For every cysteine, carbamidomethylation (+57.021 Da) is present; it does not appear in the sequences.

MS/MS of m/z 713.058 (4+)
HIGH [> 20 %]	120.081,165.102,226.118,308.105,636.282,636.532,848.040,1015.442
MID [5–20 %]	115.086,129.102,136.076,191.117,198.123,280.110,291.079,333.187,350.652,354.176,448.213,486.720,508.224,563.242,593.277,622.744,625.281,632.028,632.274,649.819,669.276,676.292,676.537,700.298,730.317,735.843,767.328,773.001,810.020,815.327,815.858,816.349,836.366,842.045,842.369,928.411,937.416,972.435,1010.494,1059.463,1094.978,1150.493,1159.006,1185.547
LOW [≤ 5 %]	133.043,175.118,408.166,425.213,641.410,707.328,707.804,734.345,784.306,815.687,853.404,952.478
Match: FCPQQAEDDKCGDIGISIDHDDGTR (confidence 0.99)
Mods: only the fixed ones; Calculated monoisotopic mass: 2848.2028 Da; Share of listed intensity explained: 68%; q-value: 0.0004; Measured neutral mass: 2848.203 Da
Annotation:
175.118: y1+ +R
333.187: y3+ +GT
448.213: y4+ +D
563.242: y5+ +D
700.298: y6+ +H
350.652: y6++
815.327: y7+ +D
408.166: y7++
928.411: y8+ +I
1015.442: y9+ +S
508.224: y9++
1185.547: y11+ +GI
593.277: y11++
649.819: y12++ +I
707.328: y13++ +D
735.843: y14++ +G
815.858: y15++ +C
937.416: y17++ +DK
625.281: y17+++
1094.978: y20++ +AED
730.317: y20+++
1159.006: y21++ +Q
773.001: y21+++
815.687: y22+++ +Q
848.040: y23+++ +P
636.282: y23++++
676.292: y24++++ +C
308.105: b2+ +FC
1150.493: y21-NH3++
280.110: a2+
198.123: internal-PQ-CO
226.118: internal-PQ
354.176: internal-PQQ
425.213: internal-PQQA
120.081: imm F
133.043: imm C(cam)
636.532: y23++++ M+1
676.537: y24++++ M+1

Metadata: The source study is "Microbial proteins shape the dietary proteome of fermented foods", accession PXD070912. Conditions of this sample: material: tempeh; extract: SDS lysate, S-Trap tryptic peptides. For digestion, trypsin was used. Instrument = Orbitrap Exploris 480; fragmentation = HCD.